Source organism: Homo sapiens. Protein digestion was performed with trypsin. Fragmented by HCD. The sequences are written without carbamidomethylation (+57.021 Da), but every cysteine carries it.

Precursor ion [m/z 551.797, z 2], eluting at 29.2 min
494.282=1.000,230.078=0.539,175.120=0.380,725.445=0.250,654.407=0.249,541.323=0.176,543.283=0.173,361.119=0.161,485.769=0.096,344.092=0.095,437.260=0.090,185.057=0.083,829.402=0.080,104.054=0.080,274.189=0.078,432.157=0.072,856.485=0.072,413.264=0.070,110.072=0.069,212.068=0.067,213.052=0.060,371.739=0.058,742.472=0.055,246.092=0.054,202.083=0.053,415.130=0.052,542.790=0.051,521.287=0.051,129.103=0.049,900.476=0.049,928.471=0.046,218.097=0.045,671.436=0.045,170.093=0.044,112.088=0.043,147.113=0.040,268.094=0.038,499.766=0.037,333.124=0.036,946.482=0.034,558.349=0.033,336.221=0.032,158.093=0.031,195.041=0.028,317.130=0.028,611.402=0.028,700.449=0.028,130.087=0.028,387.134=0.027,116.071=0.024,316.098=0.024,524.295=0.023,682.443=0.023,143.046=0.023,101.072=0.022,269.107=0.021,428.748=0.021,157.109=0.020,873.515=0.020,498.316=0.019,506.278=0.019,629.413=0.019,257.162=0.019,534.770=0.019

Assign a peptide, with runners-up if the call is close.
{"DNMALQRVR": "confident, 99%"}

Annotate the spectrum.
y8^2 494.28
b2 230.08
y1 175.12
y6-NH3 725.45
y5-NH3 654.41
y4-NH3 541.32
precursor-NH3^2 543.28
b3 361.12
y8-NH3^2 485.77
b3-NH3 344.09
y7^2 437.26
b7 829.40
imm. M 104.05
y2 274.19
b4 432.16
y7-NH3 856.49
y3-NH3 413.26
b2-H2O 212.07
b2-NH3 213.05
y6^2 371.74
y6 742.47
int(NM) 246.09
a2 202.08
b4-NH3 415.13
precursor-H2O^2 542.79
a8 900.48
b8 928.47
int(NM-CO) 218.10
y5 671.44
imm. R-NH3 112.09
a3 333.12
y4 558.35
y5^2 336.22
y1-NH3 158.09
int(NMA) 317.13
imm. Q 101.07
y7-NH3^2 428.75
y1-H2O 157.11
y7 873.52
y2-NH3 257.16

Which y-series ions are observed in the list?
y1, y2, y4, y5, y6, y7 and y8.

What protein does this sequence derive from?
Stress-70 protein, mitochondrial (HSPA9, P38646), residues 301 to 309.